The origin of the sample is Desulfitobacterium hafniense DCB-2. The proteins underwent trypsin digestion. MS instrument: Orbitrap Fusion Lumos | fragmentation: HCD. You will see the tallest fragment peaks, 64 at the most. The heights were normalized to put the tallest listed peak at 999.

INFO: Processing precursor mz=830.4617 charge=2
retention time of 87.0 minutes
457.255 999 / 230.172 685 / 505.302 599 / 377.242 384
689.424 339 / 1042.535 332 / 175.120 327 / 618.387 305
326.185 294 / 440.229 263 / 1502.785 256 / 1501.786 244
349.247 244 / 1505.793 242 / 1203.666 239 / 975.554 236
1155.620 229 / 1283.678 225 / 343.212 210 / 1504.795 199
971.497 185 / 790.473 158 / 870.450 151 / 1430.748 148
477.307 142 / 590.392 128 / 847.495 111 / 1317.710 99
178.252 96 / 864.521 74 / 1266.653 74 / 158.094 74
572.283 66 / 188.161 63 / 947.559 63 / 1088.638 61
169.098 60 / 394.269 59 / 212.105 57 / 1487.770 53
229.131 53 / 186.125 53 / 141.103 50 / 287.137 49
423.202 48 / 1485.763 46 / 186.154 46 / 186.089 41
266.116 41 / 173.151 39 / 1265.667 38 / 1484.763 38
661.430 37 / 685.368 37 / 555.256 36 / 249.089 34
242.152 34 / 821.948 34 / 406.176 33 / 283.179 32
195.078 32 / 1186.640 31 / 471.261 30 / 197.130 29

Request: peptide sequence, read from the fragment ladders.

The precursor at m/z 830.4617, charge 2+, has a neutral mass of 1658.909 Da.

y series, C-terminal residue first, counted from water plus a proton (19.018):
y1 175.120: +156.102 = R
y3 343.212: +168.092 = a gap that fits A + P (order open)
y4 457.255: +114.043 = N
y5 572.283: +115.028 = D
y6 685.368: +113.085 = L/I
y8 870.450: +185.082 = a gap that fits A + N, or G + Q (order open)
y9 971.497: +101.047 = T
y10 1042.535: +71.038 = A
y11 1155.620: +113.085 = L/I
y12 1283.678: +128.058 = Q
Last y -> MH+ (whole peptide): 376.24 = F with the terminal +229.16

The b-ion series, read from the N-terminus, with a start of 1.007 (one proton):
b1 377.242: +376.235 = F with the terminal +229.16
b2 505.302: +128.060 = Q
b3 618.387: +113.085 = L/I
b4 689.424: +71.037 = A
b5 790.473: +101.049 = T
b6 847.495: +57.022 = G
b7 975.554: +128.059 = Q
b8 1088.638: +113.084 = L/I
b9 1203.666: +115.028 = D
b10 1317.710: +114.044 = N
Mass difference, last b ion to MH+ minus H2O: 324.20 = an open gap

These steps get as far as (tmt)-FQLATGQLDN<168.092>R, leaving the gaps open. L stands for leucine or isoleucine, which have the same mass.

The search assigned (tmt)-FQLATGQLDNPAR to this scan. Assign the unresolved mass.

The gap of 168.092 is PA, calculated 168.090.
Whole peptide: calculated 1658.894 Da, measured 1658.909.

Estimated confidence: very strong, 99%
Ions assigned: 141.103 -> int. PA-CO | 158.094 -> y1-NH3 | 169.098 -> int. PA | 175.120 -> y1 | 186.089 -> int. GQ | 212.105 -> int. NP | 229.131 -> y2-NH3 | 230.172 -> tag ion | 242.152 -> int. QL | 287.137 -> int. TGQ | 326.185 -> y3-NH3 | 343.212 -> y3 | 349.247 -> a1 | 377.242 -> b1 | 440.229 -> y4-NH3 | 457.255 -> y4 | 477.307 -> a2 | 505.302 -> b2 | 555.256 -> y5-NH3 | 572.283 -> y5 | 590.392 -> a3 | 618.387 -> b3 | 661.430 -> a4 | 685.368 -> y6 | 689.424 -> b4 | 790.473 -> b5 | 821.948 -> precursor-NH3++ | 847.495 -> b6 | 870.450 -> y8 | 947.559 -> a7 | 971.497 -> y9 | 975.554 -> b7 | 1042.535 -> y10 | 1088.638 -> b8 | 1155.620 -> y11 | 1186.640 -> b9-NH3 | 1203.666 -> b9 | 1265.667 -> y12-H2O | 1266.653 -> y12-NH3 | 1283.678 -> y12 | 1317.710 -> b10